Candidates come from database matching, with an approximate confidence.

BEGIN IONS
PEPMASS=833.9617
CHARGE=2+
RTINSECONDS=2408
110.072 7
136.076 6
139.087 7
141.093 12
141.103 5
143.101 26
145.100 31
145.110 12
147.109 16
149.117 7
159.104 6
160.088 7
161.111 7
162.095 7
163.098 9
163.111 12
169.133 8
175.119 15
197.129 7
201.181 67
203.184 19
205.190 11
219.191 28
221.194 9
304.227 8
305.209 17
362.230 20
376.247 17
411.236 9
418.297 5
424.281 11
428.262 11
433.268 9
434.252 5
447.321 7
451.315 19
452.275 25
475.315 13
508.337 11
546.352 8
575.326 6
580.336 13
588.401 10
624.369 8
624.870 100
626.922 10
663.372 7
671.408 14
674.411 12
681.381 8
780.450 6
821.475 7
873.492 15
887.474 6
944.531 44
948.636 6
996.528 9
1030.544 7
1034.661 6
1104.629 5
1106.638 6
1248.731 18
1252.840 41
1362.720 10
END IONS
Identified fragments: 136.076: imm Y | 305.209: intact tag | 424.281: a1 | 451.315: y1 | 452.275: b1 | 508.337: y2 | 580.336: b2 | 663.372: b3-H2O | 671.408: y3 | 681.381: b3 | 780.450: b4 | 887.474: y5 | 996.528: b6
Shortlist:
  (itraq8)-FQTVTDYGK(itraq8): 0.90
Mods: an iTRAQ 8-plex tag on the N-terminus and an iTRAQ 8-plex tag on K9 | Formula: C62[13C]14H119N17[15N]2O22 | Source protein: Apolipoprotein A-II (APOA2, P02652) | Location: 38-46 | Species: Homo sapiens | Neutral mass: 1665.909 Da | Cleavage: one end was not made by the enzyme

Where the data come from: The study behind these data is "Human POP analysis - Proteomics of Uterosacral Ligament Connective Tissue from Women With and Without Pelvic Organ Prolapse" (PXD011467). This sample is of Homo sapiens origin. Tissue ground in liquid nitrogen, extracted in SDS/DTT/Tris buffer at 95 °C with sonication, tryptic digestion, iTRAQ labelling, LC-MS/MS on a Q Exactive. Sample details: material: uterosacral ligament connective tissue. enzyme=trypsin. Measurements were performed with Q Exactive as the instrument.